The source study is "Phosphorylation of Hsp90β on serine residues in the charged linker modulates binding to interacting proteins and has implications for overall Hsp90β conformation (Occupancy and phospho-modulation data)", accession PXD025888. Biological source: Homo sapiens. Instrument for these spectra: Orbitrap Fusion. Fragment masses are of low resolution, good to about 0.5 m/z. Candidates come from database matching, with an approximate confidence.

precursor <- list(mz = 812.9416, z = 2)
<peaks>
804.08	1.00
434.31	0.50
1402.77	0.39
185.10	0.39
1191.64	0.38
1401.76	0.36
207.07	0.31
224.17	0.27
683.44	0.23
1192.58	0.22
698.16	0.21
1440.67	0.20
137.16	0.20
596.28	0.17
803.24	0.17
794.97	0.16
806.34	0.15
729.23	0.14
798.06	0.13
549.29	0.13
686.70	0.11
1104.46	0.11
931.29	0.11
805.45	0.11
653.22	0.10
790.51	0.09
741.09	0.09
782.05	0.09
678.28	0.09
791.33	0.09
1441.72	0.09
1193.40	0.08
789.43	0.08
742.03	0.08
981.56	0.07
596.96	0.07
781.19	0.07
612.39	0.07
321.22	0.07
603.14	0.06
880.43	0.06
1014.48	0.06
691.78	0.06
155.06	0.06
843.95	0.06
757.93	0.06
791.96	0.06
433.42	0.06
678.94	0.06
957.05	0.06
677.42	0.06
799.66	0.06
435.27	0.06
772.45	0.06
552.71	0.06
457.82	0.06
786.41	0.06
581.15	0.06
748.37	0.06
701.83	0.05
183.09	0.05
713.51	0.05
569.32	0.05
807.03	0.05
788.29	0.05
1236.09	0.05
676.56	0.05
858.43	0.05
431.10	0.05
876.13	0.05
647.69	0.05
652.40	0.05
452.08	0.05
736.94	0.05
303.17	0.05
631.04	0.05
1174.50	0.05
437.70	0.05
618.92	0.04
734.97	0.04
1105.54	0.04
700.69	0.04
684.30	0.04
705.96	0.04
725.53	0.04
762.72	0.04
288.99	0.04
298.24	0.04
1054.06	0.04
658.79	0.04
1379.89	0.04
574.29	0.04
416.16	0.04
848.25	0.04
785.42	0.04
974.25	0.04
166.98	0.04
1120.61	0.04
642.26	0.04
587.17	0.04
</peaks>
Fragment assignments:
185.10 → y1
549.29 → y4
678.28 → y5
880.43 → y7
1104.46 → y9
1191.64 → y10
1401.76 → y12
224.17 → b2
1440.67 → b13
207.07 → b2-NH3
434.31 → y3 or b4
596.28 → y10²⁺ or b11²⁺
653.22 → y11²⁺ or b12²⁺
804.08 → precursor-H2O²⁺
1105.54 → y9 M+1
1192.58 → y10 M+1
1402.77 → y12 M+1
1441.72 → b13 M+1
Top hit: GR(+10)PISHSTTEDLK(+8)R(+10)
Reliability: firm, 99%
Modified residues: a heavy SILAC label on R2, a heavy SILAC label on K13 and a heavy SILAC label on R14
Chemical formula: C48[13C]18H113N13[15N]10O23
Mass error: -0.0 ppm
Intensity explained: 46%
Bond coverage: 7 of 13
Taxon: Homo sapiens
Measured neutral mass: 1623.869 Da